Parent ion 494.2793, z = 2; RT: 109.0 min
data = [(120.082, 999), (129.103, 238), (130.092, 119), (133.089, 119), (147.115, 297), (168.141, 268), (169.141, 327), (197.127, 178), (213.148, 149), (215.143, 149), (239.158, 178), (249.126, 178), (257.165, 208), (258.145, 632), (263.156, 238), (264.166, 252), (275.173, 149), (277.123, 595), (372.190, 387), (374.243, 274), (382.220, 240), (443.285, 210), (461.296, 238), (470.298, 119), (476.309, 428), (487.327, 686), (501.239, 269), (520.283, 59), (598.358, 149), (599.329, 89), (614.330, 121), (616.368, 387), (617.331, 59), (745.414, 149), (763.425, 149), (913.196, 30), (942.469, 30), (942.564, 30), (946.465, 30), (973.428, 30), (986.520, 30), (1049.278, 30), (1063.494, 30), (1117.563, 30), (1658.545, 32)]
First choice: [Gln->pyro-Glu]-QLFELVQK
Estimated confidence: 99%
Modifications: cyclisation to pyroglutamate on the N-terminus
Calculated mass: 986.5437 Da
Explained intensity: 57%
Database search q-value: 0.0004
Measured neutral mass: 986.544 Da
Residues the ladder does not order: Q1-L2
Explained peaks: 147.115 y1; 275.173 y2; 374.243 y3; 487.327 y4; 616.368 y5; 763.425 y6; 382.220 y6^2; 372.190 b3; 501.239 b4; 614.330 b5; 129.103 y1-18; 258.145 y2-17; 470.298 y4-17; 598.358 y5-18; 599.329 y5-17; 745.414 y6-18; 197.127 a2; 120.082 imm F

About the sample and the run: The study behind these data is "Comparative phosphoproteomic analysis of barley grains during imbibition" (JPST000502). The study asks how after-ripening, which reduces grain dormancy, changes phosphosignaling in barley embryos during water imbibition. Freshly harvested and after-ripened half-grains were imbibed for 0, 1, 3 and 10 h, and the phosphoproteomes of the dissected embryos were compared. Sample details: organism: Hordeum vulgare; strain: Golden Promise; material: embryo; extract: phosphopeptide enrichment (HAMMOC, titania). Digestion protease: trypsin. Instrument used: TripleTOF 5600.